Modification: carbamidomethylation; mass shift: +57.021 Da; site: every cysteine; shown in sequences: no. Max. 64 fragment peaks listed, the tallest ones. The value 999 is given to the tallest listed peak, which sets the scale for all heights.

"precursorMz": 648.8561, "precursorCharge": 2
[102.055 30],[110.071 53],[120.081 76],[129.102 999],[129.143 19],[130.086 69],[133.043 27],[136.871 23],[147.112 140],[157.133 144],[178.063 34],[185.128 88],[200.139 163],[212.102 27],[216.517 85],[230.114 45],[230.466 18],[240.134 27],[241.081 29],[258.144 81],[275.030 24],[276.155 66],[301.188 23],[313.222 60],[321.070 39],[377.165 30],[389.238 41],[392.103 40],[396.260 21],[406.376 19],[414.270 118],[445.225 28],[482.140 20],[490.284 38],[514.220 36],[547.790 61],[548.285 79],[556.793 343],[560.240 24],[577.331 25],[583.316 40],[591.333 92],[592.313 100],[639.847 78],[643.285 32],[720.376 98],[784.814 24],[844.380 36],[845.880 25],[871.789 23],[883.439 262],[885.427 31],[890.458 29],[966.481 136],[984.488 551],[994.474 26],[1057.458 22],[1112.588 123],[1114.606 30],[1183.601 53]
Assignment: LAKTYETTLEK
Probability: 99%
Formula: C58H97N13O20
Share of listed intensity explained: 80%
Bond coverage: 10 of 10
From protein: Albumin (ALB, P02768)
Protein's organism: Homo sapiens
Measured neutral mass: 1295.698 Da
Residues whose order the peaks leave open: none
Peaks accounted for:
m/z 147.112: y1 +K
m/z 276.155: y2 +E
m/z 389.238: y3 +L
m/z 490.284: y4 +T
m/z 591.333: y5 +T
m/z 720.376: y6 +E
m/z 883.439: y7 +Y
m/z 984.488: y8 +T
m/z 1112.588: y9 +K
m/z 556.793: y9^2
m/z 592.313: y10^2 +A
m/z 185.128: b2 +LA
m/z 313.222: b3 +K
m/z 414.270: b4 +T
m/z 577.331: b5 +Y
m/z 129.102: y1-H2O
m/z 130.086: y1-NH3
m/z 258.144: y2-H2O
m/z 966.481: y8-H2O
m/z 547.790: y9-H2O^2
m/z 548.285: y9-NH3^2
m/z 396.260: b4-H2O
m/z 890.458: b8-H2O
m/z 157.133: a2
m/z 639.847: parent-H2O^2
m/z 200.139: AK internal
m/z 301.188: AKT internal
m/z 445.225: ETTL internal
m/z 102.055: imm(E)

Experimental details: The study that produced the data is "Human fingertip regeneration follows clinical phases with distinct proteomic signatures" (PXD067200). Material from Homo sapiens was analysed. enzyme=trypsin. Data were collected on Q Exactive HF.